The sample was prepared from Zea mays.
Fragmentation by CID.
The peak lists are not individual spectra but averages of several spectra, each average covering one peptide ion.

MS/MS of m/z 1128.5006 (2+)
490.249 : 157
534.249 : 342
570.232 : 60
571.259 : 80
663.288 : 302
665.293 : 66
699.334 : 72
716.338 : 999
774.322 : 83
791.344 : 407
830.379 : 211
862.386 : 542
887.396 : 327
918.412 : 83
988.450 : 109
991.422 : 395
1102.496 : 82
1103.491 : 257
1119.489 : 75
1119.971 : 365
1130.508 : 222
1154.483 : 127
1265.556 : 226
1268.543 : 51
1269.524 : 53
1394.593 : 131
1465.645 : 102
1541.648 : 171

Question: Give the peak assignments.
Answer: y6 at 716.338, b8 at 862.386, b7 at 791.344, b9 at 991.422, prec-NH3^2+ at 1119.971, b5 at 534.249, y8 at 887.396, b6 at 663.288, y11 at 1265.556, y7 at 830.379, y4 at 490.249, y12 at 1394.593, b10 at 1154.483, y9 at 988.450, y13 at 1465.645, b7-NH3 at 774.322, y16^2+ at 918.412, y10 at 1102.496, prec-H2O^2+ at 1119.489, y6-NH3 at 699.334, internal PEDDL at 570.232, b11 at 1268.543

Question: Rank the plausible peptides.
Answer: AADYLEQAEYNTGNPEDDLK
ID confidence: 0.99
Other contenders: none found

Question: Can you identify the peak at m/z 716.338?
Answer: The m/z 716.338 peak is y6, meaning the last 6 residues (PEDDLK), charge 1+.

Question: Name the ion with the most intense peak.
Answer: The signal at m/z 716.338 corresponds to y6, namely the last 6 residues (PEDDLK), charge 1+.

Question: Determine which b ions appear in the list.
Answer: b5, b6, b7, b8, b9, b10 and b11.

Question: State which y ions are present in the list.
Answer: y4, y6, y7, y8, y9, y10, y11, y12, y13 and y16.